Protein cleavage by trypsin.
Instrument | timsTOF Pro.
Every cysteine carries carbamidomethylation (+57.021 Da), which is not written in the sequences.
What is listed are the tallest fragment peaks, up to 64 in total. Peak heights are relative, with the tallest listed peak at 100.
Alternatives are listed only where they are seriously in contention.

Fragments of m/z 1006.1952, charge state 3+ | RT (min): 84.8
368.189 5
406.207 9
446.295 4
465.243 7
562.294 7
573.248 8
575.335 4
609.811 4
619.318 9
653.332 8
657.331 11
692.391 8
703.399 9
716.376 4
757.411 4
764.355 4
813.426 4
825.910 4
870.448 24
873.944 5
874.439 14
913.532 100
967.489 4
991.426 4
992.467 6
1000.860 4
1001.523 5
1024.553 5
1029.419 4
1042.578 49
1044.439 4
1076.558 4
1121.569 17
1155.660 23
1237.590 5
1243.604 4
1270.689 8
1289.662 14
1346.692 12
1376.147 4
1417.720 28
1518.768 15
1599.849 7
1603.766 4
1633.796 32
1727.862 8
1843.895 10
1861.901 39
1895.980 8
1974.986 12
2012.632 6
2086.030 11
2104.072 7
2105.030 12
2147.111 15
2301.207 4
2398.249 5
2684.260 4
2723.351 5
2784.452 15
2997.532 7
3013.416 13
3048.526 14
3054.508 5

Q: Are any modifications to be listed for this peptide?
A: No, there is none to report.

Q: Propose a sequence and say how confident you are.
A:
1. NVPGPPGPPGPPGPAGATDLDLEPLQESLVK - 99%

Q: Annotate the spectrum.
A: 368.19 -> b4, 406.21 -> int. PGPPG, 446.30 -> y4, 465.24 -> b5, 562.29 -> b6, 575.34 -> y5, 619.32 -> b7, 692.39 -> y12²⁺, 703.40 -> y6, 716.38 -> b8, 813.43 -> b9, 870.45 -> b10, 913.53 -> y8, 967.49 -> b11, 1024.55 -> y9-H2O, 1042.58 -> y9, 1121.57 -> b13, 1155.66 -> y10, 1270.69 -> y11, 1289.66 -> b15, 1346.69 -> b16, 1417.72 -> b17, 1518.77 -> b18, 1599.85 -> y14, 1633.80 -> b19, 1843.90 -> b21-H2O, 1861.90 -> b21, 1895.98 -> y18, 1974.99 -> b22, 2086.03 -> b23-H2O, 2147.11 -> y21, 2301.21 -> y23, 2398.25 -> y24